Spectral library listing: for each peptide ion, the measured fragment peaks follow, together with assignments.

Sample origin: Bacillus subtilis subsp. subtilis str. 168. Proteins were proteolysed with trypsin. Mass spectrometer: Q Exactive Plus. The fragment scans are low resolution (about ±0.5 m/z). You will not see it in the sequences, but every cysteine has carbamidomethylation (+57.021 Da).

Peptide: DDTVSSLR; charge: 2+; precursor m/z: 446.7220
<peaks>
462.3;100 y4+
413.1;36 b4-H2O+
561.4;18 y5+
662.4;16 y6+
375.3;13 y3+
385.2;11
332.0;10 b3+ or y6++
367.1;7
395.0;6
231.0;5 b2+
314.0;5 b3-H2O+
463.3;5 y4+ iso1
500.2;4 b5-H2O+
419.7;4
380.4;3
403.0;3
341.4;3
342.1;3
288.2;3 y2+
518.2;2 b5+
645.4;2 y6-NH3+
175.2;2 y1+
482.1;2
286.2;2
258.1;2
201.1;1
158.0;1
587.4;1
644.6;1
265.1;1
276.2;1
173.1;1
185.1;1
</peaks>
ID confidence: 99%

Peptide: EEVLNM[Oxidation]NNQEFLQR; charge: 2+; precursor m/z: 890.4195
<peaks>
1309.7;100 y10+
631.8;77
563.4;64 y4+
712.0;63 y11++
1048.6;59 y8+
794.6;55
692.5;55 y5+
416.3;54 y3+
1262.7;53
1018.6;49
655.4;47 y10++
761.3;45 y12++
688.5;40
703.4;32
1019.7;30
1195.6;30 y9+
303.2;28 y2+
591.5;23
1199.6;23 b10-H2O+
1605.5;23
752.8;22
714.4;22 b6-H2O+
614.4;22
849.5;21
850.3;20
1263.6;19
1347.4;19
1070.3;18
820.6;17 y6+
1182.6;17
855.0;16
858.5;15
628.4;15
934.8;15
632.5;15
843.2;13
1196.7;13 y9+ iso1
757.2;13
1165.1;12
1217.5;12 b10+
1292.6;12 y10-NH3+
647.0;12
598.7;12
1245.8;12
1178.5;11
942.3;11
1346.4;11
1031.3;11
1460.0;11
1443.9;10
517.2;10
1181.9;10
564.4;10 y4+ iso1
1422.7;9 y11+
515.2;9
1275.6;9
855.9;9
1477.7;9 b12+
762.2;9
1131.6;9
846.4;9 b7+
1424.7;9
403.9;9
1364.5;9
1088.5;9 b9+
1049.6;8 y8+ iso1
708.2;8
1588.8;8 b13-NH3+
763.2;8
1571.8;8
1071.2;8
547.5;8
1587.9;7 b13-H2O+
773.9;7
1120.3;7
1311.0;7
1279.4;7
415.0;7
490.0;7
500.2;7
514.3;7
1442.7;7
1331.6;6
999.2;6
1552.6;6
1441.7;6
330.4;6 a3+
973.4;6
959.6;6
969.5;5
1118.6;5
1460.8;5
340.0;5
1105.9;5
934.2;5
1360.1;5
1606.4;4
943.6;4 b8-NH3+
1478.7;4 b12+ iso1
487.2;4
</peaks>
ID confidence: 99%

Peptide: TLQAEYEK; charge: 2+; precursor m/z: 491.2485
<peaks>
767.4;100 y6+
639.5;41 y5+
187.1;24 a2+
375.3;16 y6-H2O++
215.0;15 b2+
384.3;15 y6++
768.4;14 y6+ iso1
750.4;8 y6-NH3+
749.5;7 y6-H2O+
439.3;7 y3+
568.4;5 y4+
640.6;5 y5+ iso1
450.8;4
835.4;3 b7+
343.4;2 b3+
430.3;2
404.0;2
460.3;2
440.7;2
406.2;2
455.3;2
543.1;1
276.1;1
188.2;1
751.4;1 y6-NH3+ iso1
880.8;1
817.4;1
258.2;1
</peaks>
ID confidence: 99%

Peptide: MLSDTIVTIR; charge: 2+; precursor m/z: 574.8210
<peaks>
904.7;100 y8+
488.4;45 y4+
389.4;33 y3+
217.2;22 a2+
601.5;20 y5+
886.6;16 y8-H2O+
443.9;16 y8-H2O++
702.6;16 y6+
905.6;14 y8+ iso1
245.0;14
661.3;13 b6+
817.6;12 y7+
760.3;11
643.2;10
742.3;9
1017.7;7 y9+
530.3;7 b5-H2O+
288.3;6 y2+
434.8;6
447.1;5
548.3;5 b5+
518.2;4
866.5;4
633.2;4
956.4;4
332.3;4 b3+
861.3;4
514.3;4
509.6;3 y9++
500.4;3
625.3;3
539.4;3
538.7;3
390.5;3 y3+ iso1
624.3;2
429.3;2 b4-H2O+
669.5;2
175.0;2
668.5;2
703.5;2 y6+ iso1
172.2;2
314.3;2
825.3;2
843.5;2
974.3;2
999.6;2
197.1;2
766.5;2
616.3;2
743.2;2
417.1;2
359.1;2
732.2;2
1018.7;1 y9+ iso1
887.6;1
724.6;1
979.6;1
286.3;1
761.3;1
799.6;1
1046.0;1
</peaks>
ID confidence: 99%

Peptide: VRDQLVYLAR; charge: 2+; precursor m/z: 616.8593
<peaks>
977.6;100 y8+
1058.6;77 b9+
711.6;75 b6+
522.3;63 y4+
862.7;63 y7+
559.0;49
987.5;48 b8+
874.5;43 b7+
371.2;40 b3+
875.5;38
734.5;37 y6+
239.1;33 b2-NH3+
584.5;30
978.8;29 y8+ iso1
988.7;28
1030.5;25
588.1;25
787.3;25
256.1;24 b2+
274.3;22
959.5;20
1059.6;19 b9+ iso1
844.8;19
564.7;19
1031.7;19
523.4;19 y4+ iso1
960.6;18
589.5;17
553.2;17
1076.5;17
845.6;17
575.6;16
863.8;16 y7+ iso1
683.6;16
775.5;15
747.9;14
519.7;14
694.4;14 b6-NH3+
415.1;14
354.3;14 b3-NH3+
372.2;13 b3+ iso1
498.9;13
704.6;13
454.2;13
846.5;13
712.4;12 b6+ iso1
758.4;12
496.3;11
786.0;11
858.7;11
779.4;10
943.0;10
667.8;10
424.2;10
300.1;10
942.3;10
255.1;9
229.1;9 y2-NH3+
1057.9;9
443.4;9
342.3;8 y3-NH3+
197.2;8
1060.2;7
430.8;7
361.4;7
258.3;7
292.8;7
422.4;7
175.1;7 y1+
1117.1;6
638.5;6
339.6;6
196.2;6
227.2;5
228.3;5
216.3;5
235.1;5
1129.3;4
206.2;4
1186.3;3
1117.9;3
222.1;3
234.1;3
249.3;3
241.2;2
243.2;2
233.1;2
213.1;2
178.2;2
193.9;2
220.1;2
244.2;2
236.0;2
176.1;2
200.9;2
179.3;2
1159.1;2
190.2;1
186.3;1
240.1;1
</peaks>
ID confidence: 99%